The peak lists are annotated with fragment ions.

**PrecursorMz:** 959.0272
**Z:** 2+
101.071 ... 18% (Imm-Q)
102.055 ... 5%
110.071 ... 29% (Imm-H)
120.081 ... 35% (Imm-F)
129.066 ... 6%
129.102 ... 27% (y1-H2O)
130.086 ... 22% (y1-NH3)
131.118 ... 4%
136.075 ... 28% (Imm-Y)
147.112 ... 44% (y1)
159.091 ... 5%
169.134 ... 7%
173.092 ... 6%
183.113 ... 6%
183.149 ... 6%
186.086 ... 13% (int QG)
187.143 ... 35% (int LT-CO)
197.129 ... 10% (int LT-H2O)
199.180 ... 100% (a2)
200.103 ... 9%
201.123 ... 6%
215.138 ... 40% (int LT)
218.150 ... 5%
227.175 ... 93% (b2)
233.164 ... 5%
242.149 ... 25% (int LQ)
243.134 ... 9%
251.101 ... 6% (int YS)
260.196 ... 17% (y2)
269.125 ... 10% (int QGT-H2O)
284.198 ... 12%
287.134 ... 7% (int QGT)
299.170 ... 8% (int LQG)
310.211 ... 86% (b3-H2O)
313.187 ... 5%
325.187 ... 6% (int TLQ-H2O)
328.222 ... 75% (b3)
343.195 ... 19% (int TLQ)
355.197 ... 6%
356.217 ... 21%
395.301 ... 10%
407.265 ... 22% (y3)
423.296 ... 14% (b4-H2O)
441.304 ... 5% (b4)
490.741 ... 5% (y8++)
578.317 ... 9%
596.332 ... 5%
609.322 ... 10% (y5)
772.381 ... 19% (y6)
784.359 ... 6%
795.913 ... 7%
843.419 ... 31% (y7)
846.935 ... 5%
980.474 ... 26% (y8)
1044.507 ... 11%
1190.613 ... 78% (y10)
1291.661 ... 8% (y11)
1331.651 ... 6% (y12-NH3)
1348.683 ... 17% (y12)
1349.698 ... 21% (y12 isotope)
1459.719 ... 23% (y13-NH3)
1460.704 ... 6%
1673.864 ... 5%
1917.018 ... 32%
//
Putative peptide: ILTLQGTPLHAYSDFLK
Confidence in the match: 0.99
Also possible: none
Modified residues: none
Molecular formula: C90H141N21O25
Calculated monoisotopic mass: 1916.0407 Da
Explained intensity: 83%
Cleavages seen: 13 of 16
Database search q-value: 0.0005
Neutral mass: 1916.040 Da
Residues the ladder does not order: P8-L9, S13-D14

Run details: Digestion was done with trypsin. MS used: Q Exactive. Peaks come from MaxQuant's processed lists, in which most multiply charged fragments are given as 1+.